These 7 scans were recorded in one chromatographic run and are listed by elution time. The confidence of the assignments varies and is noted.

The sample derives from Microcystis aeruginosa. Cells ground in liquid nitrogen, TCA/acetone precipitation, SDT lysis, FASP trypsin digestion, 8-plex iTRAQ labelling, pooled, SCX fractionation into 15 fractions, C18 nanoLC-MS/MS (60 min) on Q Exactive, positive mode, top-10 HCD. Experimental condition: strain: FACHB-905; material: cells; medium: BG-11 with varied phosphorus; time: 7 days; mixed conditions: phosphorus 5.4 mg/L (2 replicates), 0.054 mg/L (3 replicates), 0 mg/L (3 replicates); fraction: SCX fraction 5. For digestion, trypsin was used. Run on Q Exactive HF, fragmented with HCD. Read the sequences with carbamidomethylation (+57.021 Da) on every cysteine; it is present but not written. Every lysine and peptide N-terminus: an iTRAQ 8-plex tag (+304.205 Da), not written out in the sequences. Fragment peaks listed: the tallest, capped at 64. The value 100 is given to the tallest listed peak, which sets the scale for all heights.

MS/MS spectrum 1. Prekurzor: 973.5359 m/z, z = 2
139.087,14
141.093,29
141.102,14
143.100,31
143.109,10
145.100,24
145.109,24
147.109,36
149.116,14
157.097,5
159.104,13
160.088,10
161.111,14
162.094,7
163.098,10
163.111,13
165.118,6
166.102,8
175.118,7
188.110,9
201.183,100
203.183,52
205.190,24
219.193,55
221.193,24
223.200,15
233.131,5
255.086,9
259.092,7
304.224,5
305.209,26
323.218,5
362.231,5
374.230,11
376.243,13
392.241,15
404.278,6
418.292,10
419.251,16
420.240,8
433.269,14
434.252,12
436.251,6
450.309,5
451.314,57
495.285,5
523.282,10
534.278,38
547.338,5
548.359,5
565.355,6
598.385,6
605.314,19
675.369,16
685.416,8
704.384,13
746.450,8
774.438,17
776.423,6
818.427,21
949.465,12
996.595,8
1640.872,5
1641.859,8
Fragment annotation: 451.314: y1; 598.385: y2; 685.416: y3; 996.595: y6; 419.251: b1; 534.278: b2; 605.314: b3; 704.384: b4; 818.427: b5; 949.465: b6; 305.209: whole tag
Best hit: NDAVNMPTLSFK selected as M+1
ID confidence: secure, 99%

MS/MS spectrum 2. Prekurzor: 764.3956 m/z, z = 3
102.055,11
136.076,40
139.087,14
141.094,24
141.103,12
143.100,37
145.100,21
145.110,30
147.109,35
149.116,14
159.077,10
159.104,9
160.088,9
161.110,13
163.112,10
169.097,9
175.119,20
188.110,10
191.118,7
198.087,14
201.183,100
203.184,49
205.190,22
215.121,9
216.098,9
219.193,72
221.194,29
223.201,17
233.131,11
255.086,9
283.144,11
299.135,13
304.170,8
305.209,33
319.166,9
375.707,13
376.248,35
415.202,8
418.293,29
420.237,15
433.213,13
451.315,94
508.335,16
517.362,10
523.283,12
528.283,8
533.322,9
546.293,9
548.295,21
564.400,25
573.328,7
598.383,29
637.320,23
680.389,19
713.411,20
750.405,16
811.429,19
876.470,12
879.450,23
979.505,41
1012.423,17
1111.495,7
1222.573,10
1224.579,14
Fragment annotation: 451.315: y1; 598.383: y2; 713.411: y3; 876.470: y4; 376.248: b1; 523.283: b2; 637.320: b3; 750.405: b4; 879.450: b5; 573.328: b3-CH4SO; 198.087: int. TGG-H2O; 216.098: int. TGG; 102.055: E immonium; 136.076: Y immonium; 305.209: whole tag
Best hit: AM[Oxidation]NLETGGTAFYDFK selected as M+2
ID confidence: secure, 99%

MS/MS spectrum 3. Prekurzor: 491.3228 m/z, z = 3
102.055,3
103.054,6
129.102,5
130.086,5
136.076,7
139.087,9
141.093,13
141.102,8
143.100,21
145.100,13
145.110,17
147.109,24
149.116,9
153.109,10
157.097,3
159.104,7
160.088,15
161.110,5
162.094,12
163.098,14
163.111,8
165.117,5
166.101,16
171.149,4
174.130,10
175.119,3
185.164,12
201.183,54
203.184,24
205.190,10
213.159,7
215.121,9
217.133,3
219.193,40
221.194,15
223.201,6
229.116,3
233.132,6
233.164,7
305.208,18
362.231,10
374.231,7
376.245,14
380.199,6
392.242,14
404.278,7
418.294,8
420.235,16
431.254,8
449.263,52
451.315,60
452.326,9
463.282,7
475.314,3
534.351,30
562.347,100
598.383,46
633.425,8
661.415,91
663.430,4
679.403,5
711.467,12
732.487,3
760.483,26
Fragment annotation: 451.315: y1; 598.383: y2; 711.467: y3; 392.242: b1; 449.263: b2; 562.347: b3; 661.415: b4; 760.483: b5; 431.254: b2-H2O; 534.351: a3; 732.487: a5; 185.164: int. IV-CO; 213.159: int. IV; 305.208: whole tag
Best hit: SGIVVIFK selected as M+1
ID confidence: secure, 99%

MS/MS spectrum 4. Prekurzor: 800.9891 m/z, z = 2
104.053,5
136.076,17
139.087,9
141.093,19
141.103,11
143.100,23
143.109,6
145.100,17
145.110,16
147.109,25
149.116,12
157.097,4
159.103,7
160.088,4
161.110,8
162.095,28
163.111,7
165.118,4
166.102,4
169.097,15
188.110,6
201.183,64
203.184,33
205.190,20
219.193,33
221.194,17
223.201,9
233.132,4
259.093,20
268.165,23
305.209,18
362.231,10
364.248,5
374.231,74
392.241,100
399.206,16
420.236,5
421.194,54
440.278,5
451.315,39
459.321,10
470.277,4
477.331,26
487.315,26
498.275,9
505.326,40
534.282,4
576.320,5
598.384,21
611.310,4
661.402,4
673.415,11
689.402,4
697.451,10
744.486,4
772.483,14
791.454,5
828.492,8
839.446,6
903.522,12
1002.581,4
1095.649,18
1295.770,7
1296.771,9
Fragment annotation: 451.315: y1; 598.384: y2; 697.451: y3; 828.492: y4; 1095.649: y7; 392.241: b1; 505.326: b2; 673.415: b4; 772.483: b5; 903.522: b6; 1002.581: b7; 487.315: b2-H2O; 364.248: a1; 477.331: a2; 744.486: a5; 268.165: int. PAV; 399.206: int. PAVM; 498.275: int. PAVMV; 104.053: M immonium; 305.209: whole tag
Best hit: SIPAVMVFK selected as M+1
ID confidence: secure, 99%

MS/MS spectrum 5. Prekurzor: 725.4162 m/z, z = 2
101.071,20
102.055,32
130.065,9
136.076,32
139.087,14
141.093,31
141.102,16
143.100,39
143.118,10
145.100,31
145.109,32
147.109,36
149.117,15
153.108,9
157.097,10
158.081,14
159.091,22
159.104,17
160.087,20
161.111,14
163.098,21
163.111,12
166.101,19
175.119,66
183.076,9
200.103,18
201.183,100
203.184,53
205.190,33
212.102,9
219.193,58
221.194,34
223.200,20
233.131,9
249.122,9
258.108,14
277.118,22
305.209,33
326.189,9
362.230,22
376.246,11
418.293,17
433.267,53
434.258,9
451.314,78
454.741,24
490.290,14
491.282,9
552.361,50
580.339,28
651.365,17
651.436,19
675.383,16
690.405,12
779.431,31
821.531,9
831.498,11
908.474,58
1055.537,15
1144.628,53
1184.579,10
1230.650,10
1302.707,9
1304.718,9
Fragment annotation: 175.119: y1; 362.230: b1; 490.290: b2; 675.383: b4; 101.071: Q immonium; 159.091: W immonium
Best hit: GQQGLLSWVR selected as M+2
ID confidence: outside chance, 25%

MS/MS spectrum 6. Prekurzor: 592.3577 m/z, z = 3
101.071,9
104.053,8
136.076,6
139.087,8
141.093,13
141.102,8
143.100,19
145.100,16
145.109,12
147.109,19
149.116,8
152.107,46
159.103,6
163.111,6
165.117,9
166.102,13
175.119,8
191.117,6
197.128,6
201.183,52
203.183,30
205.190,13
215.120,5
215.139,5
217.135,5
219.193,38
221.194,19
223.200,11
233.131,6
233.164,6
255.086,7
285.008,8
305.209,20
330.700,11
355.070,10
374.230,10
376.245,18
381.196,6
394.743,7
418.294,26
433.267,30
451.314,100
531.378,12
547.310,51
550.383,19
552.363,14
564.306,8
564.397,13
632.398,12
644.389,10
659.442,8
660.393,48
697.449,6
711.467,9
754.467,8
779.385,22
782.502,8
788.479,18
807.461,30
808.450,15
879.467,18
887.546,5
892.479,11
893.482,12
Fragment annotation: 451.314: y1; 564.397: y2; 711.467: y3; 782.502: y4; 433.267: b1; 564.306: b2; 892.479: b5; 101.071: Q immonium; 104.053: M immonium; 305.209: whole tag; 893.482: b5 isotope
Best hit: QMSQLVAFIK selected as M+2
ID confidence: secure, 99%

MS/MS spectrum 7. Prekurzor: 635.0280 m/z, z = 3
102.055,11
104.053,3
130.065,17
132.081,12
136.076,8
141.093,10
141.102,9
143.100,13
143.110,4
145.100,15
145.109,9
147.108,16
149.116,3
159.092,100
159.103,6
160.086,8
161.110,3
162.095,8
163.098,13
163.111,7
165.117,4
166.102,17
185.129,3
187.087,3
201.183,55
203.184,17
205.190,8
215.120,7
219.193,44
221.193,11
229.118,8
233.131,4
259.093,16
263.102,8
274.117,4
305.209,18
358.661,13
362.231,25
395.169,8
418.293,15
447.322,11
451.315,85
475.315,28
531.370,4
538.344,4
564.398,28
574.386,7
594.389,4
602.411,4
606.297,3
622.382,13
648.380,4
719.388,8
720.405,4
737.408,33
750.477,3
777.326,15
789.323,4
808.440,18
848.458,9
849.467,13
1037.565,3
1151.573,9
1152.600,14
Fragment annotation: 451.315: y1; 564.398: y2; 750.477: y3; 362.231: b1; 475.315: b2; 622.382: b3; 737.408: b4; 808.440: b5; 1151.573: b8; 447.322: a2; 594.389: a3; 185.129: int. AL; 229.118: int. LD; 263.102: int. FD; 159.092: W immonium; 305.209: whole tag
Best hit: GLFDALDDWLK selected as M+2
ID confidence: secure, 99%